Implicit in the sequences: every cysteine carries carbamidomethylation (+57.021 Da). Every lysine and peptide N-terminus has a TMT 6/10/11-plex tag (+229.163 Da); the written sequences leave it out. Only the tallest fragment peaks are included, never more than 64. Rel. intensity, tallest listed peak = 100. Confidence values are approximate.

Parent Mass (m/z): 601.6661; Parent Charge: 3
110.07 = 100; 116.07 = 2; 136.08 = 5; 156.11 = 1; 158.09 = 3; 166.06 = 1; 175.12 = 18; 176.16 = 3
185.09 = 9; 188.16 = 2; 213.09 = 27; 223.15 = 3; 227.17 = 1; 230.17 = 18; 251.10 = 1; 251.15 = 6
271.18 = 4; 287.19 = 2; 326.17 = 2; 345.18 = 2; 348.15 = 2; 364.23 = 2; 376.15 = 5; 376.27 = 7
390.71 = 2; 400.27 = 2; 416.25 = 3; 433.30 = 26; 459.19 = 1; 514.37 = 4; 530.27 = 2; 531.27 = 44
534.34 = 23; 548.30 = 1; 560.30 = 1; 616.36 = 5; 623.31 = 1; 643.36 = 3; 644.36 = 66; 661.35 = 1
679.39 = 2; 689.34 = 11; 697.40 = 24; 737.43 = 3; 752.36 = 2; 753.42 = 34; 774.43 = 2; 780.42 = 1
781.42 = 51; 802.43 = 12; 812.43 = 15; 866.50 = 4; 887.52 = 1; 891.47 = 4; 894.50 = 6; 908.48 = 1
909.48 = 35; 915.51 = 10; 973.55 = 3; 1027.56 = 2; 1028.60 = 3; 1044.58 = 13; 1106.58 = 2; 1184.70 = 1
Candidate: WDLHLPDYTGK
Confidence: 0.99
Other possibilities: none
Elemental formula: C79[13C]8H129N17[15N]2O22
Calculated mass: 1801.9769 Da
Precursor error: -0.2 ppm
Explained intensity: 81%
Bond coverage: 10 of 10
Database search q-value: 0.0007
Protein: SH2 domain-containing protein (NEMVEDRAFT_v1g91231, A7RRM1)
Position in protein: 219-229
Organism: Nematostella vectensis
Assignments: 110.07 is imm. H; 136.08 is imm. Y; 185.09 is internal PD-28; 213.09 is internal PD; 223.15 is internal LH-28; 230.17 is tag ion; 251.15 is internal LH; 326.17 is internal LPD; 364.23 is internal LHL; 376.15 is internal PDY; 376.27 is y1; 416.25 is b1; 433.30 is y2; 531.27 is b2; 534.34 is y3; 616.36 is a3; 644.36 is b3; 679.39 is y4-18; 697.40 is y4; 753.42 is a4; 781.42 is b4; 812.43 is y5; 866.50 is a5; 891.47 is y6-18; 894.50 is b5; 909.48 is y6; 973.55 is b6-18; 1106.58 is b7

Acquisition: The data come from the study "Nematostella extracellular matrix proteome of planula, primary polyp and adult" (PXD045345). Organism of origin: Nematostella vectensis. Sample details: material: decellularized mesoglea (extracellular matrix). Proteolytic enzyme: trypsin. Instrument for these spectra: Q Exactive.